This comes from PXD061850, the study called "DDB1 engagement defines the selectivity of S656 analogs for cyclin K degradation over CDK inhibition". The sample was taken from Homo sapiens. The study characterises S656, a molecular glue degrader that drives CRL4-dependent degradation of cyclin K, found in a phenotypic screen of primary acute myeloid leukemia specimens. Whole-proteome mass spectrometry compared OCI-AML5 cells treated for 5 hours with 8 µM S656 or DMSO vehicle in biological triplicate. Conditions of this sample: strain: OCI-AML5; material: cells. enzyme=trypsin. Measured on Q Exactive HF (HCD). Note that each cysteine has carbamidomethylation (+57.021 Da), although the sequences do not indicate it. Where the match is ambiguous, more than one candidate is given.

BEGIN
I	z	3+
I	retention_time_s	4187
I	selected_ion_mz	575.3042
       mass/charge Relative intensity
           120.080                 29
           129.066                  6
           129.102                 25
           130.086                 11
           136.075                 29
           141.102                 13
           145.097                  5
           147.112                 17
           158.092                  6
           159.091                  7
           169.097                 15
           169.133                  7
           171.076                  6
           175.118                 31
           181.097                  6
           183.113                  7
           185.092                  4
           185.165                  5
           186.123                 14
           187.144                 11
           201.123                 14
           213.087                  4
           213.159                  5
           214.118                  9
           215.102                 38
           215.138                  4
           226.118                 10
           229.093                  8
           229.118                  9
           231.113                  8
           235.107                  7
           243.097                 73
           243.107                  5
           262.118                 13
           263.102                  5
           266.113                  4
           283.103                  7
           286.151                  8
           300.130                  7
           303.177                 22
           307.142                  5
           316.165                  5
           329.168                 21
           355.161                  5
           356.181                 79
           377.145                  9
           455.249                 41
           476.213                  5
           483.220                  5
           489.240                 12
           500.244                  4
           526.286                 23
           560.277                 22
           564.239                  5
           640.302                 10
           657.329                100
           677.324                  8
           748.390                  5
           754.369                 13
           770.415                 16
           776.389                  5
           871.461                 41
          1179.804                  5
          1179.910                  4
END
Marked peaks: 175.12: y1; 303.18: y2; 489.24: y4; 560.28: y5; 657.33: y6; 329.17: y6++; 770.42: y7; 871.46: y8; 243.10: b2; 356.18: b3; 455.25: b4; 526.29: b5; 754.37: b7; 158.09: y1-NH3; 286.15: y2-NH3; 640.30: y6-NH3; 215.10: a2; 129.07: int AG; 141.10: int PA-CO; 169.10: int PA; 183.11: int VT-H2O; 185.17: int LV-CO; 186.12: int NV-CO; 187.14: int TL-CO; 201.12: int VT; 213.16: int LV; 214.12: int NV; 215.14: int TL; 226.12: int PAG; 229.09: int NN; 300.13: int ANN; 355.16: int PAGE; 483.22: int PAGEQ
Hits:
1. (+26.02)-SELVANNVTLPAGEQR: probable, 90%
PTMs: an acetaldehyde adduct on the N-terminus | Theoretical neutral mass: 1722.8901 Da | Backbone bonds with an ion: 12 of 15 | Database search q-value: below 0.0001 | Protein match: Lamina-associated polypeptide 2, isoform alpha (TMPO, P42166) | Residues: 18-33 | Organism: Homo sapiens | Neutral mass: 1722.891 Da